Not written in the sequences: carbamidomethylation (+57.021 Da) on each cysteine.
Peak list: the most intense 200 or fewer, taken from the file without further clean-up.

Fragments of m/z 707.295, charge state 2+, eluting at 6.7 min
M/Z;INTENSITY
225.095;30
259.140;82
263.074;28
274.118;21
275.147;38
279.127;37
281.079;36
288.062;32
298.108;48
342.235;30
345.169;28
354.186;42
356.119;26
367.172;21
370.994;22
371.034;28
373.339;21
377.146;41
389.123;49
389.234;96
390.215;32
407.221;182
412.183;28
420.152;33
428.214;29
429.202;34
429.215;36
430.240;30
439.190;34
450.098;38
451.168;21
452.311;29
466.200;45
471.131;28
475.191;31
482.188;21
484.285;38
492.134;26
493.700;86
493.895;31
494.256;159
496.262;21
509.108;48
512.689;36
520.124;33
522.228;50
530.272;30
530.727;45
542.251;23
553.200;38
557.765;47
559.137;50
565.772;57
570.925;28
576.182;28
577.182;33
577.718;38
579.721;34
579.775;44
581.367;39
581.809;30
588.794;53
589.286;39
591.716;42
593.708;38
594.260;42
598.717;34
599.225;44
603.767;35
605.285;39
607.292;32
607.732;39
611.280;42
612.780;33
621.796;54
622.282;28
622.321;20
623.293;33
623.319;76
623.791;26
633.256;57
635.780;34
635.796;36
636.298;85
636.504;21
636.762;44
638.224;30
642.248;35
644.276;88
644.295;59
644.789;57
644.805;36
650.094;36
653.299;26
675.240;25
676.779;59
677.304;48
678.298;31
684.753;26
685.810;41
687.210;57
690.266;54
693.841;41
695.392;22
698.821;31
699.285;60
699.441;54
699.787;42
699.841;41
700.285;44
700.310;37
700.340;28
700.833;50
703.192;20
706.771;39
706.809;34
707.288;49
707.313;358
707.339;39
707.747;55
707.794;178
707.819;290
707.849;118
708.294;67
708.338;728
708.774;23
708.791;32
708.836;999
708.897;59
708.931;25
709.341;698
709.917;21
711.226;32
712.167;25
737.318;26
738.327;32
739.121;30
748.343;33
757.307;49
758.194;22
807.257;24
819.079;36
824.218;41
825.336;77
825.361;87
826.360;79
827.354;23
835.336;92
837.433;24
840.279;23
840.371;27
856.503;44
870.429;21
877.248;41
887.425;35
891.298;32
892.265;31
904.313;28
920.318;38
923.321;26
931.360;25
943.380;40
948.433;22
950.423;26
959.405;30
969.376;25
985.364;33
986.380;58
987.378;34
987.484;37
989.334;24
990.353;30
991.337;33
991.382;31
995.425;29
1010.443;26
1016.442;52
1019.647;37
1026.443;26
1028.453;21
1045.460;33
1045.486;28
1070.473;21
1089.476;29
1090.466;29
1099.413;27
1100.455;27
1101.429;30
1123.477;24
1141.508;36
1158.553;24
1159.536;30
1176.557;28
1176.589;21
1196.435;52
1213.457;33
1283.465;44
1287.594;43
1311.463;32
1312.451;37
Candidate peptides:
1. LSNNCSDESPYK (prob. 99%)
Modifications: only the fixed ones
Formula: C57H88N16O24S
Calculated mass: 1412.5878 Da
Bonds covered: 8 of 11
Identified fragments:
407.22 → y3+
412.18 → b4-NH3+
429.22 → b4+
494.26 → y4+
598.72 → y10-NH3++
605.29 → y5-H2O+
623.29 → y5+
642.25 → y11-NH3++
738.33 → y6+
825.36 → y7+
826.36 → y7+ isotope
920.32 → b8+
985.36 → y8+
989.33 → b9-H2O+
990.35 → b9-NH3+
1099.41 → y9+
1196.44 → y10-NH3+
1213.46 → y10+
1283.47 → y11-NH3+

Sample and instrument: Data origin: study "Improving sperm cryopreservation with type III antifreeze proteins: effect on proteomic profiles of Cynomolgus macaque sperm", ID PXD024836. Conditions of this sample: organism: Macaca fascicularis; material: sperm. The digest was prepared with trypsin. Instrument = timsTOF Pro.